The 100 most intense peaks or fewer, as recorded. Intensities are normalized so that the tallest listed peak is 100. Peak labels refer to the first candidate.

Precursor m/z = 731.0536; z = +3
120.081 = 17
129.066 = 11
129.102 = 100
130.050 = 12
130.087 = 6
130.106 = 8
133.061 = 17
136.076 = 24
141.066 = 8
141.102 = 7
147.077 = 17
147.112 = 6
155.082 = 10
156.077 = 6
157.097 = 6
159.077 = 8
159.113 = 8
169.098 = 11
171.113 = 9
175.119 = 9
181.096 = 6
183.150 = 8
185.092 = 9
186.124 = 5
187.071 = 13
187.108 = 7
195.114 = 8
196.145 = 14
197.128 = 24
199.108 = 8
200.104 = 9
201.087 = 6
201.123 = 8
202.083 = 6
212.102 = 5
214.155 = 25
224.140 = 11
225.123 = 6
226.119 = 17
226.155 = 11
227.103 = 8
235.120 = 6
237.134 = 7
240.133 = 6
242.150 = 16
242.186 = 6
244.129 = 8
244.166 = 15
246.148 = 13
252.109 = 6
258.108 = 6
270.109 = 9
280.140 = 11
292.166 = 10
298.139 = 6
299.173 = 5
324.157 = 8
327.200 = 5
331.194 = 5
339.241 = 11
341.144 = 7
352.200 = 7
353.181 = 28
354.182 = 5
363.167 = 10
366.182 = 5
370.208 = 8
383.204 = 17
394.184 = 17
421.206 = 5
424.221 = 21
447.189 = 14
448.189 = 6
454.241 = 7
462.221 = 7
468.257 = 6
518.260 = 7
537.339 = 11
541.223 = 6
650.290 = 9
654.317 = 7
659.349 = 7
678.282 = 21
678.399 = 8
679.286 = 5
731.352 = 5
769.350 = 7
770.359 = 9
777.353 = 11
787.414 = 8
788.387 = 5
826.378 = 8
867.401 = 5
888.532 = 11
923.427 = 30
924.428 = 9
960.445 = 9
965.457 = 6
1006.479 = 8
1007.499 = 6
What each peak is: 129.066 y1-H2O; 130.050 y1-NH3; 136.076 imm Y; 147.077 y1; 214.155 a2; 224.140 b2-H2O; 225.123 b2-NH3; 242.150 b2; 246.148 y2; 270.109 internal-PGD; 327.200 internal-KPT; 339.241 internal-PIK; 341.144 internal-PGDA; 352.200 b3-H2O; 353.181 b3-NH3; 354.182 b3-NH3 13C; 363.167 internal-QAY; 366.182 y3-NH3; 370.208 b3; 383.204 y3; 424.221 b4-NH3; 454.241 y4; 462.221 y9^2+; 537.339 internal-PTPIK; 541.223 internal-PGDAEA; 654.317 y6; 769.350 y7; 826.378 y8; 923.427 y9; 924.428 y9 13C
Likeliest peptide: QLQAYKPTPIKPGDAEAHVQ 99%
Modified residues: none
Formula: C98H155N27O30
Intensity explained: 34%
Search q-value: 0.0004
Measured neutral mass: 2190.139 Da
Specificity: one end was not made by the enzyme

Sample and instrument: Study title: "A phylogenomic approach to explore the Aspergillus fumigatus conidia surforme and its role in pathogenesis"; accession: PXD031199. Experimental condition: material: conidial surface peptides (trypsin shaving); medium: potato dextrose agar. Digested with trypsin. MS/MS acquired on Q Exactive HF.